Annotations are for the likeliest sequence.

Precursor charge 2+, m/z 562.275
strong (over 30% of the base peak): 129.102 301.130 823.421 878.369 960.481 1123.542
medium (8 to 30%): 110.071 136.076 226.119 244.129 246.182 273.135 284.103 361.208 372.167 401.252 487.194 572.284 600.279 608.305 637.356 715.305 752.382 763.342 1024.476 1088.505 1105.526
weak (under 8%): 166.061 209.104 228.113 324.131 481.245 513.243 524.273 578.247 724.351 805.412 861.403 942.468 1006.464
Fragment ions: y2 at 246.182, y3 at 361.208, y4 at 524.273, y5 at 637.356, y6 at 752.382, y7 at 823.421, y8 at 960.481, b2 at 301.130, b3 at 372.167, b4 at 487.194, b5 at 600.279, b6 at 763.342, b7 at 878.369, b8 at 1006.464, y7-H2O at 805.412, y8-H2O at 942.468, a2 at 273.135, a5 at 572.284, precursor at 1123.542, int. HA at 209.104, int. DK at 244.129, int. HAD at 324.131, immonium H at 110.071, immonium Y at 136.076
Assignment: YHADIYDKV
Probability: 0.99
Modifications: none
Molecular formula: C52H74N12O16
Calculated mass: 1122.5346 Da
Matched intensity: 72%
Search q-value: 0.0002
Precursor neutral mass: 1122.535 Da

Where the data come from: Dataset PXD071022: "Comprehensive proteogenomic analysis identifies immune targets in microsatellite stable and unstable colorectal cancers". The sample is from Homo sapiens. Experimental condition: material: primary tumor tissue (colon); clinical group: colorectal adenocarcinoma; extract: HLA class I peptides (W6/32 immunoprecipitation). Was there a digestion step? No, the peptides were measured without protease treatment. Instrument = Orbitrap Ascend.